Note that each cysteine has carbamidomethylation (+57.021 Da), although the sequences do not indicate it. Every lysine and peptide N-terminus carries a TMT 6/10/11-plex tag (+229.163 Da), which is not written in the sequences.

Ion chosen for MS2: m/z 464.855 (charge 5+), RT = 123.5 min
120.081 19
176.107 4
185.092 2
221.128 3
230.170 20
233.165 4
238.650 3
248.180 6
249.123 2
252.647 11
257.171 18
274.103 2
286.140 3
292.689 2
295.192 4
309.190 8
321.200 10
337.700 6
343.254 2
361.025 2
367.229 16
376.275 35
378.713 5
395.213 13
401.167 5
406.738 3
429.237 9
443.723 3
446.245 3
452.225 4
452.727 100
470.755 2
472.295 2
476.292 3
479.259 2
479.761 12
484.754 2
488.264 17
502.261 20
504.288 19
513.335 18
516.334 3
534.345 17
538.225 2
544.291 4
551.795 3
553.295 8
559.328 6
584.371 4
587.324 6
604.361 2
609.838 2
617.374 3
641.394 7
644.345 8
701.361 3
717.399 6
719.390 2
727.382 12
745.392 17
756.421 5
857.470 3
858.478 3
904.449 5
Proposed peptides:
#1 HHLGDDVVLFTTDGAHK, 0.99
Mods: only the fixed ones | Molecular formula: C98[13C]8H164N26[15N]2O30 | Calculated mass: 2319.2377 Da | Intensity explained: 73% | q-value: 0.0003 | Protein match: Beta-galactosidase (GLB1, P16278) | Position in protein: 209-225 | Organism: Homo sapiens | Observed mass: 2319.239 Da | Order not shown by the fragments: none
Fragment matches: [(120.081, "imm(F)"), (221.128, "FT-CO internal"), (230.170, "intact tag"), (249.123, "FT internal"), (252.647, "b2 2+"), (257.171, "y2 2+"), (274.103, "TDG internal"), (286.140, "LGD internal"), (292.689, "y3 2+"), (309.190, "b3 2+"), (321.200, "y4 2+"), (337.700, "b4 2+"), (367.229, "b1"), (376.275, "y1"), (378.713, "y5 2+"), (395.213, "b5 2+"), (401.167, "LGDD internal"), (429.237, "y6 2+"), (443.723, "b6-H2O 2+"), (452.727, "b6 2+"), (470.755, "y7-H2O 2+"), (476.292, "a2"), (479.761, "y7 2+"), (502.261, "b7 2+"), (504.288, "b2"), (513.335, "y2"), (544.291, "y8-H2O 2+"), (551.795, "b8 2+"), (553.295, "y8 2+"), (584.371, "y3"), (609.838, "y9 2+"), (617.374, "b3"), (641.394, "y4"), (756.421, "y5"), (857.470, "y6"), (904.449, "b6")]

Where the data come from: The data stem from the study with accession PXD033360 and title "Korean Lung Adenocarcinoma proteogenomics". Derived from Homo sapiens. Recorded for this sample: material: lung tissue; clinical group: never-smoker lung adenocarcinoma without EGFR or ALK alteration; extract: tryptic peptides, high-pH reversed-phase fraction, global proteome; fraction: 11. Protease: trypsin. The fragmentation method was HCD, and the measurements were made on Q Exactive.